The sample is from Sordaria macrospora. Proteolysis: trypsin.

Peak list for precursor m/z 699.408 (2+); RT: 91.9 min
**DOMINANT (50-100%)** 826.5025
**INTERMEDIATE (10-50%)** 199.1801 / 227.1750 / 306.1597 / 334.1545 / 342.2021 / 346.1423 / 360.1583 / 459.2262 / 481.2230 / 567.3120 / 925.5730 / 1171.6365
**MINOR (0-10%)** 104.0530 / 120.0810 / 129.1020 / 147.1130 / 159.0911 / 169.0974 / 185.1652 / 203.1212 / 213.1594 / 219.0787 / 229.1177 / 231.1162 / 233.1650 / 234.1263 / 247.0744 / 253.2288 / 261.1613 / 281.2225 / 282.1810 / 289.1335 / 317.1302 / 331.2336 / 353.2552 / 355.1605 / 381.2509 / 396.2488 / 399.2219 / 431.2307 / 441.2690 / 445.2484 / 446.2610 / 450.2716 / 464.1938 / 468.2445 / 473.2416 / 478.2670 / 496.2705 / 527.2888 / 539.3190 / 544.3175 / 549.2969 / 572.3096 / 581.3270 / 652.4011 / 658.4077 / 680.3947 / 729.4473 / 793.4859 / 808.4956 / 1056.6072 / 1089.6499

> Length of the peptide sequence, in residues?
Length: 13 residues.

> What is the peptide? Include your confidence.
LLDMVPALVDAIK
ID confidence: 0.99
Other contenders: nothing close

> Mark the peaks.
y1	147.1130
y3	331.2336
y4	446.2610
y6	658.4077
y7	729.4473
y8	826.5025
y9	925.5730
y10	1056.6072
y11	1171.6365
b2	227.1750
b3	342.2021
b4	473.2416
b5	572.3096
y1-H2O	129.1020
y8-H2O	808.4956
a2	199.1801
a4	445.2484
a5	544.3175
internal PA	169.0974
internal LV-CO	185.1652
internal MV-CO	203.1212
internal LV	213.1594
internal DM-CO	219.0787
internal LD	229.1177
internal MV	231.1162
internal DM	247.0744
internal PAL	282.1810
internal DMV	346.1423
internal LDM	360.1583
internal VPAL	381.2509
internal ALVD	399.2219
internal LDMV	459.2262
internal PALVDA	567.3120
imm(M)	104.0530

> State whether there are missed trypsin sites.
No site was missed.

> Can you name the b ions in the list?
b2, b3, b4 and b5.

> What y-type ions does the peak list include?
y1, y3, y4, y6, y7, y8, y9, y10 and y11.

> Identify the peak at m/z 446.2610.
What appears at m/z 446.2610 is y4, namely the last 4 residues (DAIK), charge 1+.